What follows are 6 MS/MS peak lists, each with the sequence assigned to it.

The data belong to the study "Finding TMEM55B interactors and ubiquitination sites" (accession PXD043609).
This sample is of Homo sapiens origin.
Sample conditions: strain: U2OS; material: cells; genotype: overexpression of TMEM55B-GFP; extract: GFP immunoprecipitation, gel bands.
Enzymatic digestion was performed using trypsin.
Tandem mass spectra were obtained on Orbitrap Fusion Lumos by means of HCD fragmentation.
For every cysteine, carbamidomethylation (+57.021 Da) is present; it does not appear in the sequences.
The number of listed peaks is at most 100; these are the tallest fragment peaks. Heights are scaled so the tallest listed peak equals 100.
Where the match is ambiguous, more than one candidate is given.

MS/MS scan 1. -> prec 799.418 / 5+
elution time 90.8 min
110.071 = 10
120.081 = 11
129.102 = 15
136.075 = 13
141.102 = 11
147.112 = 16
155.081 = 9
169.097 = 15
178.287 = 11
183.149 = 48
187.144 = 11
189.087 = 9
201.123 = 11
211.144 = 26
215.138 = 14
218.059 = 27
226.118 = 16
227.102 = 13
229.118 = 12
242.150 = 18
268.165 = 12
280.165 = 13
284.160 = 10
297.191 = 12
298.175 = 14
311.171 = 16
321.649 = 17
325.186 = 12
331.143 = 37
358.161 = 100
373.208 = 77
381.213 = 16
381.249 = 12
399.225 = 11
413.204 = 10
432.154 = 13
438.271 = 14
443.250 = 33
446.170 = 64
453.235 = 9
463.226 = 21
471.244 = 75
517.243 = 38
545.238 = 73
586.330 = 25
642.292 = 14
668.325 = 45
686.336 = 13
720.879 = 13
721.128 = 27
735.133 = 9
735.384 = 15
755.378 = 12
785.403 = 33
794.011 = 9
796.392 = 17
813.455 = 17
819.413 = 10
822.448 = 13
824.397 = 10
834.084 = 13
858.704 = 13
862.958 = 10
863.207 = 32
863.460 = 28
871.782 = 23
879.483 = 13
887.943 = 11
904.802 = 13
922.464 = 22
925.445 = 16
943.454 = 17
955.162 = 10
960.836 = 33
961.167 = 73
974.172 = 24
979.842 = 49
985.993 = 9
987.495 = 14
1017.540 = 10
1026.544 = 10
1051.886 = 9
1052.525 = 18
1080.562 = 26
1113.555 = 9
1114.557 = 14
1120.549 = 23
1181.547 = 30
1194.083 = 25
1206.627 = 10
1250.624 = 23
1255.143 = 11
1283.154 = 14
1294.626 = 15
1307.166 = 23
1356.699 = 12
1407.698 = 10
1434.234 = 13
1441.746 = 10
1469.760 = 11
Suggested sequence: CGLDVPLSTLGPAVIIFHETVHTQLLGSDHPSEVPEK - confident, 99%
Protein: Zinc finger FYVE domain-containing protein 1 (ZFYVE1, Q9HBF4)
What each peak is: 110.071 is immonium H, 120.081 is immonium F, 129.102 is y1-H2O, 147.112 is y1, 218.059 is b2, 226.118 is GPA internal, 268.165 is LGP internal, 280.165 is PLS-H2O internal, 298.175 is PLS internal, 325.186 is GPAV internal, 331.143 is b3, 373.208 is y3, 381.249 is PAVI internal, 399.225 is PLST internal, 413.204 is PSEV internal, 446.170 is b4, 517.243 is a5, 545.238 is b5, 642.292 is b6, 755.378 is b7, 785.403 is y7, 796.392 is y21³⁺, 824.397 is b8-H2O, 834.084 is y22³⁺, 871.782 is y23³⁺, 904.802 is y24³⁺, 922.464 is y8, 925.445 is b9-H2O, 943.454 is b9, 960.836 is y26³⁺, 961.167 is y26³⁺ M+1, 979.842 is y27³⁺, 987.495 is y18²⁺, 1017.540 is y28³⁺, 1113.555 is b11, 1120.549 is y20²⁺, 1181.547 is y11, 1194.083 is y21²⁺, 1250.624 is y22²⁺, 1294.626 is y12, 1307.166 is y23²⁺, 1356.699 is y24²⁺, 1407.698 is y13

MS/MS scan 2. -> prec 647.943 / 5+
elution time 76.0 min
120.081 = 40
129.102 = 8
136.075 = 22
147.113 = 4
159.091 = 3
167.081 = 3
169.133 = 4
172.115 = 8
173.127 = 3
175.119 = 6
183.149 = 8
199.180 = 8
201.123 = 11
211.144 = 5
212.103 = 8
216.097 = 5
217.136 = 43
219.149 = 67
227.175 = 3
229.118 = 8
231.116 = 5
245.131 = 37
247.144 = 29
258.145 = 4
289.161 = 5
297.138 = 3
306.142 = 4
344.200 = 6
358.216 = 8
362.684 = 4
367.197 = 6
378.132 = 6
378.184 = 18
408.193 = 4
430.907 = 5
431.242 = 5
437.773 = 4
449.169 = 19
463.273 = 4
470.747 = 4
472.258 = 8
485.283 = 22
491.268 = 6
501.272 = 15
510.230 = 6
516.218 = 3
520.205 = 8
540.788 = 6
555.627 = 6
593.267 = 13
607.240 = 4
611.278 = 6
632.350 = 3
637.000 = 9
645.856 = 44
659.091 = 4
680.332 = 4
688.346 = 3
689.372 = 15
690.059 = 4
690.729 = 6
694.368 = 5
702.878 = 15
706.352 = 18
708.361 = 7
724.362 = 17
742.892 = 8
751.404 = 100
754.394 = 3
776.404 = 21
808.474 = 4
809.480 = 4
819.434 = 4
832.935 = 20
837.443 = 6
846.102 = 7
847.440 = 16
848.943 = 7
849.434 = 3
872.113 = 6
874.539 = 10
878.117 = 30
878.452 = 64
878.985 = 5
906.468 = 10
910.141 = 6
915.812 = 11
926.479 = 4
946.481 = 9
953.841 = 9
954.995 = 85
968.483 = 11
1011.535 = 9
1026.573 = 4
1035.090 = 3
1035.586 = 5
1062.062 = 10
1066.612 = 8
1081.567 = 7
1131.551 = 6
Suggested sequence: FVMLLPSSTHTIPFYPNPLHPRPFPSSR - confident, 99%
Protein: F-box only protein 7 (FBXO7, Q9Y3I1)
What each peak is: 120.081 is immonium F, 136.075 is immonium Y, 175.119 is y1, 183.149 is LP-CO internal, 199.180 is LL-CO internal, 211.144 is LP internal, 212.103 is PN internal, 217.136 is ML-CO internal, 219.149 is a2, 227.175 is LL internal, 231.116 is VM internal, 245.131 is ML internal, 247.144 is b2, 344.200 is VML internal, 358.216 is MLL internal, 378.184 is b3, 408.193 is PFY internal, 430.907 is y11³⁺, 431.242 is y11³⁺ M+1, 463.273 is a4, 472.258 is y8²⁺, 491.268 is b4, 501.272 is y13³⁺, 510.230 is PSSTH internal, 540.788 is y9²⁺, 555.627 is y14³⁺, 611.278 is PSSTHT internal, 637.000 is y16³⁺, 645.856 is y11²⁺, 694.368 is y12-NH3²⁺, 702.878 is y12²⁺, 742.892 is y13-NH3²⁺, 751.404 is y13²⁺, 832.935 is y14²⁺, 878.117 is y23³⁺, 878.452 is y23³⁺ M+1, 906.468 is y15²⁺, 915.812 is y24³⁺, 926.479 is y8-NH3, 946.481 is y16-NH3²⁺, 954.995 is y16²⁺, 1011.535 is y17²⁺, 1062.062 is y18²⁺

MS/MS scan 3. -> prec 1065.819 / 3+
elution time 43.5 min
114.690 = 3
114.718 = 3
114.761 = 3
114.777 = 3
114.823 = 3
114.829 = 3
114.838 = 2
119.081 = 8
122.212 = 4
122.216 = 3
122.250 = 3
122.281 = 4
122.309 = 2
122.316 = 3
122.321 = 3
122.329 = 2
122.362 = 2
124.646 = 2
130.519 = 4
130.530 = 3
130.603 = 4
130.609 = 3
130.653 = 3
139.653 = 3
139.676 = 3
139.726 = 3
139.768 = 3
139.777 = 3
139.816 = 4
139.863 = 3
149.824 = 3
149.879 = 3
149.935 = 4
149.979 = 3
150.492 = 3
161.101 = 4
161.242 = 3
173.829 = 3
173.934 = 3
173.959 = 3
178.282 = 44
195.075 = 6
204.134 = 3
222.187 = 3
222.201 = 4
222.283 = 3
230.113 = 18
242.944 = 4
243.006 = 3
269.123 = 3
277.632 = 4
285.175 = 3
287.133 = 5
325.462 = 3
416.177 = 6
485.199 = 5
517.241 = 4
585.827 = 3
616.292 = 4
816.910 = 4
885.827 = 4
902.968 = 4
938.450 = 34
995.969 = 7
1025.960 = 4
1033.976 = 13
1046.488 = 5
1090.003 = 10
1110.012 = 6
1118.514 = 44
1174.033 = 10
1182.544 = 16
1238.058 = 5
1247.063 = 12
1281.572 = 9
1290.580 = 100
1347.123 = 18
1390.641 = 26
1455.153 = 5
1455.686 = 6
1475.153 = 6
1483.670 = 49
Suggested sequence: TQGESISEQGSTDNESCTNSELNSPLVRR - confident, 99%
Protein: Dual E2 ubiquitin-conjugating enzyme/E3 ubiquitin-protein ligase BIRC6 (BIRC6, Q9NR09)
What each peak is: 230.113 is b2, 269.123 is b3-H2O, 287.133 is b3, 416.177 is b4, 485.199 is b5-H2O, 585.827 is y10²⁺, 616.292 is b6, 816.910 is y14²⁺, 938.450 is y16²⁺, 995.969 is y17²⁺, 1046.488 is y18²⁺, 1090.003 is y19²⁺, 1118.514 is y20²⁺, 1174.033 is y21-NH3²⁺, 1182.544 is y21²⁺, 1238.058 is y22-H2O²⁺, 1247.063 is y22²⁺, 1281.572 is y23-H2O²⁺, 1290.580 is y23²⁺, 1347.123 is y24²⁺, 1390.641 is y25²⁺, 1455.153 is y26²⁺, 1475.153 is y27-NH3²⁺, 1483.670 is y27²⁺

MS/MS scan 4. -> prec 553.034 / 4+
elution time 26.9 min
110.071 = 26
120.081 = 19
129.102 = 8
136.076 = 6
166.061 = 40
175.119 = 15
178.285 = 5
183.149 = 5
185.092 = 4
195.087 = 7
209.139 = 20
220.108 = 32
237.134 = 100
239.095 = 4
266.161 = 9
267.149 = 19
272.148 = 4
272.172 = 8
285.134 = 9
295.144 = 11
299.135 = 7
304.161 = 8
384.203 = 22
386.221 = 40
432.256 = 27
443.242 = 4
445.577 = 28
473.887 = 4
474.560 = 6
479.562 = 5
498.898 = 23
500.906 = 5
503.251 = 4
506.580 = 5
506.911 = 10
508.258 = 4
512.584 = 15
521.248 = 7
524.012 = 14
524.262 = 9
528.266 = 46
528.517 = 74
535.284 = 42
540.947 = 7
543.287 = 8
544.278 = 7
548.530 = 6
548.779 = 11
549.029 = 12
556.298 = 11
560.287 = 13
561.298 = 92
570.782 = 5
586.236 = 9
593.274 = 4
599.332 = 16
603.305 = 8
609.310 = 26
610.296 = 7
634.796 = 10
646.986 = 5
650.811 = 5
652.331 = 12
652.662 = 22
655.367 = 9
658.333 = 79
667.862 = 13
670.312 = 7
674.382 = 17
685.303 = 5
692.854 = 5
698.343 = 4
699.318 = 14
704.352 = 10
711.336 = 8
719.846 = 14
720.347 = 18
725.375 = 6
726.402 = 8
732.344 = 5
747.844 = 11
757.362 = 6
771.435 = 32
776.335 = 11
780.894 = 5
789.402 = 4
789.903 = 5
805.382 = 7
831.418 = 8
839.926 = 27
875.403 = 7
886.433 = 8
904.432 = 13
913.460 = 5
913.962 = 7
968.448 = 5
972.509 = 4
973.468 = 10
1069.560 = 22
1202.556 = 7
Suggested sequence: VHFFTQDHKPSNPLEKER - confident, 99%
Protein: Protein phosphatase 1A (PPM1A, P35813)
What each peak is: 110.071 is immonium H, 120.081 is immonium F, 175.119 is y1, 185.092 is PS internal, 209.139 is a2, 237.134 is b2, 266.161 is HK internal, 267.149 is FF-CO internal, 272.148 is y4-H2O²⁺, 285.134 is HF internal, 295.144 is FF internal, 299.135 is PSN internal, 304.161 is y2, 384.203 is b3, 386.221 is y6²⁺, 432.256 is y3, 443.242 is y7²⁺, 445.577 is y11³⁺, 512.584 is b13³⁺, 528.266 is y17⁴⁺, 528.517 is y17⁴⁺ M+1, 535.284 is y9²⁺, 543.287 is y4-H2O, 548.530 is precursor-H2O⁴⁺, 548.779 is precursor-NH3⁴⁺, 549.029 is precursor-NH3⁴⁺ M+1, 560.287 is y14³⁺, 561.298 is y4, 570.782 is b9²⁺, 599.332 is y10²⁺, 609.310 is y15³⁺, 658.333 is y16³⁺, 667.862 is y11²⁺, 674.382 is y5, 711.336 is b12-NH3²⁺, 719.846 is b12²⁺, 720.347 is b12²⁺ M+1, 725.375 is y12²⁺, 771.435 is y6, 780.894 is y13-NH3²⁺, 789.402 is y13²⁺, 789.903 is y13²⁺ M+1, 831.418 is y14-NH3²⁺, 839.926 is y14²⁺, 875.403 is b7, 913.460 is y15²⁺, 913.962 is y15²⁺ M+1, 972.509 is y8, 1069.560 is y9

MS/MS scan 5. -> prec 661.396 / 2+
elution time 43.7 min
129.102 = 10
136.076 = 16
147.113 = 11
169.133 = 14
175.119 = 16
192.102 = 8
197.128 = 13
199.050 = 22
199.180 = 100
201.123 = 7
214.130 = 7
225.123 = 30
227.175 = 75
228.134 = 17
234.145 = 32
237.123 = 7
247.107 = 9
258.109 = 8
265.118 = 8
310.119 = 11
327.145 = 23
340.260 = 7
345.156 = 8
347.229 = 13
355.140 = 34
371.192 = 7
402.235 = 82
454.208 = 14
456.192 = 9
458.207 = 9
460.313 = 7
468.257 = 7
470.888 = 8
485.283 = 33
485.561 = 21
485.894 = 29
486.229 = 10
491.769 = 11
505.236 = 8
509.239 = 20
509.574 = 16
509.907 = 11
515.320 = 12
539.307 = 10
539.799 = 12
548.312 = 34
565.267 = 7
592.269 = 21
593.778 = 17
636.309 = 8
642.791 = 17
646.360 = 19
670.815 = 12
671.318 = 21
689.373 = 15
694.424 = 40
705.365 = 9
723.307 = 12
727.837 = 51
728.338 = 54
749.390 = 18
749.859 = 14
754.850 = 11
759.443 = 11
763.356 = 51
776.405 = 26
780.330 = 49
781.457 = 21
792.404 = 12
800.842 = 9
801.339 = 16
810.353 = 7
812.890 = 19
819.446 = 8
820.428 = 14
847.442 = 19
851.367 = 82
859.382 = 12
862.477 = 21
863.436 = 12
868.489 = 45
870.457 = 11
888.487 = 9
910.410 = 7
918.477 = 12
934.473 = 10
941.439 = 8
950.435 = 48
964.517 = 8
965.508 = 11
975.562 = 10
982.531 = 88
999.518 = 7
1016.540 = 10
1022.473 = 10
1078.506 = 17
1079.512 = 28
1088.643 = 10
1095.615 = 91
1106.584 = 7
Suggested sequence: LIINSSPHLISK - confident, 99%
Protein: Putative pre-mRNA-splicing factor ATP-dependent RNA helicase DHX32 (DHX32, Q7L7V1)
What each peak is: 129.102 is y1-H2O, 147.113 is y1, 199.180 is a2, 227.175 is b2, 234.145 is y2, 340.260 is b3, 347.229 is y3, 460.313 is y4, 491.769 is y9²⁺, 539.307 is y10-H2O²⁺, 539.799 is y10-NH3²⁺, 548.312 is y10²⁺, 694.424 is y6, 781.457 is y7, 862.477 is b8, 868.489 is y8, 964.517 is y9-H2O, 965.508 is y9-NH3, 975.562 is b9, 982.531 is y9, 1088.643 is b10, 1095.615 is y10

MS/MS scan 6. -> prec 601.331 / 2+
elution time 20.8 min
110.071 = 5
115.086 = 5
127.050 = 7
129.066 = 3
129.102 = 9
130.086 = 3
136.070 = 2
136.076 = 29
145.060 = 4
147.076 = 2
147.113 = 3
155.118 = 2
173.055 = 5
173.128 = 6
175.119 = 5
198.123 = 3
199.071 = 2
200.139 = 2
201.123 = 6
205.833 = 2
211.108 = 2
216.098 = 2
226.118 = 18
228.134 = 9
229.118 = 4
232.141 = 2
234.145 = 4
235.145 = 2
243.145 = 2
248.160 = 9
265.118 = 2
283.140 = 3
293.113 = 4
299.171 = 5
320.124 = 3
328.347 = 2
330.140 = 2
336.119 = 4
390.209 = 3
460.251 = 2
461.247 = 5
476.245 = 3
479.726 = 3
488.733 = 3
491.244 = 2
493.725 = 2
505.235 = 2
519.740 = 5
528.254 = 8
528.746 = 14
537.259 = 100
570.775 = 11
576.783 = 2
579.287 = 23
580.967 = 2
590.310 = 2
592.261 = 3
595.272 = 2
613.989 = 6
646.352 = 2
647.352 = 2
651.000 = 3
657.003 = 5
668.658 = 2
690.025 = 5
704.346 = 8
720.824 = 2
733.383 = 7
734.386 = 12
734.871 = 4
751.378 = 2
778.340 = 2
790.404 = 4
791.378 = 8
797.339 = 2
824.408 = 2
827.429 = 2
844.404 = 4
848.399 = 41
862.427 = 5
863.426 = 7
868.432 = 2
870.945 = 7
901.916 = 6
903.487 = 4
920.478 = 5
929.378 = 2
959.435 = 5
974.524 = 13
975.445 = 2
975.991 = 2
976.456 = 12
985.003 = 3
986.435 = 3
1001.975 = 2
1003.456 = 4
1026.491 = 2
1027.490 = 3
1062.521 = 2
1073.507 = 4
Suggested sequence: VQALNTVNQSK - fairly confident, 90%
Protein: SH3 and PX domain-containing protein 2A (SH3PXD2A, Q5TCZ1)
What each peak is: 129.102 is y1-H2O, 130.086 is y1-NH3, 147.113 is y1, 200.139 is a2, 211.108 is b2-NH3, 228.134 is b2, 234.145 is y2, 299.171 is b3, 476.245 is y4, 790.404 is y7, 903.487 is y8, 974.524 is y9